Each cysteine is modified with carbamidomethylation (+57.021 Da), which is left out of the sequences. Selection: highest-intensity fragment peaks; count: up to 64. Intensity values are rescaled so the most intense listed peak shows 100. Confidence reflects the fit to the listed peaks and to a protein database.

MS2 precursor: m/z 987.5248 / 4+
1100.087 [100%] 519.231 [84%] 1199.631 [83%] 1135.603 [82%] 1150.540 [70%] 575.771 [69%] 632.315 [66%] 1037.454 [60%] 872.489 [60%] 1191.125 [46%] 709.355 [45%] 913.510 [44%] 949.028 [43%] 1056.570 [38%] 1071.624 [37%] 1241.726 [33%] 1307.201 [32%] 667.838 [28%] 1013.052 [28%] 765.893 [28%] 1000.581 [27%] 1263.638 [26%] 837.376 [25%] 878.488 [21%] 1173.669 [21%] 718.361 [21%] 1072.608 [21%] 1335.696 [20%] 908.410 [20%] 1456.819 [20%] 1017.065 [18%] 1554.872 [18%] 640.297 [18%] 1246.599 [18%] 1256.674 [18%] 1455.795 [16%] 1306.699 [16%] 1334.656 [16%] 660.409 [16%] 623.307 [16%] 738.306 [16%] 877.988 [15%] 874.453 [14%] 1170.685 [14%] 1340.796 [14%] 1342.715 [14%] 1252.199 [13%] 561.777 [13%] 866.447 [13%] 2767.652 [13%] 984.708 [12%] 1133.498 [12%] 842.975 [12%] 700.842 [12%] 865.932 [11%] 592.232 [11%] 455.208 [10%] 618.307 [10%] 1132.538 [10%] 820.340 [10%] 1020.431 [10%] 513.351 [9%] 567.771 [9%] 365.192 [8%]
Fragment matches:
mz,ion
660.41,y6
872.49,y8 +PD
1000.58,y9 +K
1071.62,y10 +A
1170.69,y11 +V
1241.73,y12 +A
1340.80,y13 +V
1455.80,y14 +D
1554.87,y15 +V
877.99,y17^2+ +AE
913.51,y18^2+ +A
949.03,y19^2+ +A
1013.05,y20^2+ +Q
1056.57,y21^2+ +S
1100.09,y22^2+ +S
1135.60,y23^2+ +A
1199.63,y24^2+ +Q
1306.70,y26^2+ +TL
365.19,b3 +QVH
738.31,b6 +DEE
837.38,b7 +V
908.41,b8 +A
1037.45,b9 +E
519.23,b9^2+
1150.54,b10 +L
575.77,b10^2+
1263.64,b11 +L
632.32,b11^2+
1334.66,b12 +A
667.84,b12^2+
718.36,b13^2+ +T
874.45,b16^2+ +LQA
1191.13,y24-NH3^2+
592.23,b5-NH3
820.34,b7-NH3
1020.43,b9-NH3
1132.54,b10-H2O
1133.50,b10-NH3
1246.60,b11-NH3
623.31,b11-H2O^2+
709.36,b13-H2O^2+
765.89,b14-H2O^2+
865.93,b16-NH3^2+
878.49,y17^2+ M+1
1307.20,y26^2+ M+1
Top candidate: QVHDEEVAELLATLQASSQAAAEVDVAVAKPDLTSALR picked at isotope +1, probable
Mods: none
Backbone bonds with an ion: 26 of 37
Protein: Alpha-internexin (Ina, P46660)
Position in protein: 229-266
Species: Mus musculus

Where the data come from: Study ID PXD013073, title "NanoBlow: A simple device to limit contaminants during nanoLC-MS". Sampled organism(s): Mus musculus. Experimental condition: material: brain tryptic digest; dose: 100 ng peptide injected. Protein cleavage by trypsin. Recorded with HCD fragmentation (instrument: Q Exactive).